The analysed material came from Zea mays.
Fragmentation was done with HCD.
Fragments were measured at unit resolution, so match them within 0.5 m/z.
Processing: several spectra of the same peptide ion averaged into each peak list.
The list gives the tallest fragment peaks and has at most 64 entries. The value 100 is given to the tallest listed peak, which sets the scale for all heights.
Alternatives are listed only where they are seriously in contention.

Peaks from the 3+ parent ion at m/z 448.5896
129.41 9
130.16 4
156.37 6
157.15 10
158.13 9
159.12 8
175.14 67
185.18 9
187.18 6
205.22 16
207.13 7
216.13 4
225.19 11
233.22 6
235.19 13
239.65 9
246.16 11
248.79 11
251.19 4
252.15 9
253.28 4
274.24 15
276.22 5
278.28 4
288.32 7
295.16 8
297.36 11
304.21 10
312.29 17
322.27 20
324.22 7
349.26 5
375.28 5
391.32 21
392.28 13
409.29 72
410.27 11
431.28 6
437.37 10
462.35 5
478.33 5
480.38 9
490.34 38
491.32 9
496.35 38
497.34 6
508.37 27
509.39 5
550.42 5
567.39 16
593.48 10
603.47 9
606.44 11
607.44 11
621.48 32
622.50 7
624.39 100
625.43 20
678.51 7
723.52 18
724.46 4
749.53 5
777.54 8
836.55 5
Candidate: ALHSVLVGASPHR
Confidence: near certain, 99%
Could also be: n/a
PTMs: none
Calculated mass: 1342.7470 Da
Intensity explained: 68%
Bond coverage: 9 of 12
Residues the ladder does not order: A1-L2, S4-V5, S10-P11
Ion assignments:
mz,ion
175.14,y1
185.18,b2
205.22,b4²⁺ or y3²⁺
248.79,y4²⁺
312.29,y2
322.27,b3
391.32,b4-H2O or y3-H2O
409.29,y3 or b4
478.33,y4-H2O
480.38,a5
490.34,b5-H2O
491.32,b5-H2O iso1
496.35,y4
497.34,y4 iso1
508.37,b5
509.39,b5 iso1
550.42,y5-NH3
567.39,y5
603.47,b6-H2O
606.44,y6-H2O
621.48,b6
622.50,b6 iso1
624.39,y6
625.43,y6 iso1
723.52,y7
724.46,y7 iso1
777.54,b8
836.55,y8